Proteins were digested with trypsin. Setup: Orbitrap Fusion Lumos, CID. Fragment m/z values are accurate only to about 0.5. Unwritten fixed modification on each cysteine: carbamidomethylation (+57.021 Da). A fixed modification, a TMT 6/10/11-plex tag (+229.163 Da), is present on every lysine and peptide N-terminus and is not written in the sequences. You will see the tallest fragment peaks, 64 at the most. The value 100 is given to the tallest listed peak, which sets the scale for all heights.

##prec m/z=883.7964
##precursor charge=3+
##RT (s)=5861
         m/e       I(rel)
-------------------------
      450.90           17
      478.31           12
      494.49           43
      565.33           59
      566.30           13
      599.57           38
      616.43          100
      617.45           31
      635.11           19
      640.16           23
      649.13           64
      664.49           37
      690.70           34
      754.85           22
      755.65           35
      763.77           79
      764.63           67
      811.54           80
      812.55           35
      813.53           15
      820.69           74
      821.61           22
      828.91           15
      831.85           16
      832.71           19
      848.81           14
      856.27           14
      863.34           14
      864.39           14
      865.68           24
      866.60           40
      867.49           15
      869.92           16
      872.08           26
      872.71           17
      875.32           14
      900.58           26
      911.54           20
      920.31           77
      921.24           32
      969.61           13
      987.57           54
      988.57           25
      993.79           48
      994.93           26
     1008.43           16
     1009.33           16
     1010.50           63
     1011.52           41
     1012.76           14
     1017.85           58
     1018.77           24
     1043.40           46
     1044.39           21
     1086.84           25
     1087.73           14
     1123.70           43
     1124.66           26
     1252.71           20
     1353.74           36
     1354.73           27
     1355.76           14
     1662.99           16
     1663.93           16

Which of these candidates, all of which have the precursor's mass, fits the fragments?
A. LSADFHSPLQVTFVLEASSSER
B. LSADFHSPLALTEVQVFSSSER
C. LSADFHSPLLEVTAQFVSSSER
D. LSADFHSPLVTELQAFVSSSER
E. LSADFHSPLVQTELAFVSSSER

The peptide is LSADFHSPLVTELQAFVSSSER (D). Matching b and y ions: 16 for A, 20 for B, 22 for C, 25 for D and 22 for E.

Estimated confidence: 0.99
Explained peaks: {"y4": 478.31, "y5 +S": 565.33, "y6 +V": 664.49, "y7 +F": 811.54, "y9 +QA": 1010.50, "y10 +L": 1123.70, "y11 +E": 1252.71, "y12 +T": 1353.74, "y15 +PLV": 1662.99, "y15++": 831.85, "y18++ +FHS": 1017.85, "b4": 616.43, "b6 +FH": 900.58, "b6++": 450.90, "b7 +S": 987.57, "b7++": 494.49, "b9++ +PL": 599.57, "b10++ +V": 649.13, "b13++ +TEL": 820.69, "b15++ +QA": 920.31, "b16++ +F": 993.79, "b17++ +V": 1043.40, "b18++ +S": 1086.84, "b7-H2O": 969.61, "y5 iso1": 566.30, "b4 iso1": 617.45, "y7 iso1": 812.55, "b7 iso1": 988.57, "y9 iso1": 1011.52, "y10 iso1": 1124.66, "y12 iso1": 1354.73, "y15 iso1": 1663.93}